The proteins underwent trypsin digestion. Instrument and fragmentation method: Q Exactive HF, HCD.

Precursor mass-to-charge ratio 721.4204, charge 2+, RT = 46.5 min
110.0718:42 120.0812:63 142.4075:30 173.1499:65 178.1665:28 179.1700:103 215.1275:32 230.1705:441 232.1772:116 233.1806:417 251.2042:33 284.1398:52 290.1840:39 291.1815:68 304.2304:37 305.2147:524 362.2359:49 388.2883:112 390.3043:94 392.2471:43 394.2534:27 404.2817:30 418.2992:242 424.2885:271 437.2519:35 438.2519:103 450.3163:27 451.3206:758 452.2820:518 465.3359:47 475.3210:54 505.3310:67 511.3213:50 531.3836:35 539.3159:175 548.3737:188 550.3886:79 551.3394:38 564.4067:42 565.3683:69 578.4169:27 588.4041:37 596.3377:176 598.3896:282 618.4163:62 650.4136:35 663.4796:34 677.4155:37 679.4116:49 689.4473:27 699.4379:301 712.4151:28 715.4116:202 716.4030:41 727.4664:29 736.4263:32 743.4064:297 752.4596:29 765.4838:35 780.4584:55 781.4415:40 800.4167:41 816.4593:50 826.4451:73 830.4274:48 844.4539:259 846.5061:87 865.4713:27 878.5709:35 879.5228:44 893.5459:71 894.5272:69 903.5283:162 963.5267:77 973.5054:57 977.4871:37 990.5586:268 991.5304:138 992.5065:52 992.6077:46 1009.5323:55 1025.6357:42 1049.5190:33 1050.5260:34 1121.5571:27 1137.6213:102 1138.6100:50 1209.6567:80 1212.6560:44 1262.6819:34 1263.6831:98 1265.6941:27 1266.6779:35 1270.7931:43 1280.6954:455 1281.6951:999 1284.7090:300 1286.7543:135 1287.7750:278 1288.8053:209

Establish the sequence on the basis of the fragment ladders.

For precursor m/z 721.4204 and charge 2+: neutral mass 1440.826 Da.

Beginning at water plus a proton (19.018), read the y ions from the C-terminus:
y1 451.3206: +432.3028 = K(+304.21)
y2 598.3896: +147.0690 = F
y3 699.4379: +101.0483 = T
y4 846.5061: +147.0682 = F
y5 903.5283: +57.0222 = G
y6 990.5586: +87.0303 = S
From the final y ion to the whole peptide (MH+): 451.27 = F with the terminal +304.21

Stepping through the b ions from the N-terminus, beginning from a proton (1.007):
b1 452.2820: +451.2747 = F with the terminal +304.21
b2 539.3159: +87.0339 = S
b3 596.3377: +57.0218 = G
b4 743.4064: +147.0687 = F
b5 844.4539: +101.0475 = T
b6 991.5304: +147.0765 = F
Gap from the last b ion to MH+ - H2O: 432.29 = K(+304.21)

Matched to (+304.21)-FSGFTFK(+304.21), 1440.826 Da calc.

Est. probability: 0.99
Interpreted peaks:
y1	451.3206
tag ion	305.2147
b1	452.2820
y3	699.4379
b4	743.4064
y2	598.3896
a1	424.2885
y6	990.5586
b5	844.4539
a4	715.4116
b3	596.3377
b2	539.3159
y5	903.5283
b6	991.5304
y4	846.5061
a6	963.5267
b5-H2O	826.4451
imm(F)	120.0812
b6-H2O	973.5054
a2	511.3213
a5	816.4593
prec-H2O++	712.4151
Looks chimeric with: (+304.21)-GIIQYLK(+304.21), charge 2, m/z 721.97; its peaks: b2 475.3210, y2 564.4067, b3 588.4041, y3 727.4664, b5 879.5228, b6 992.6077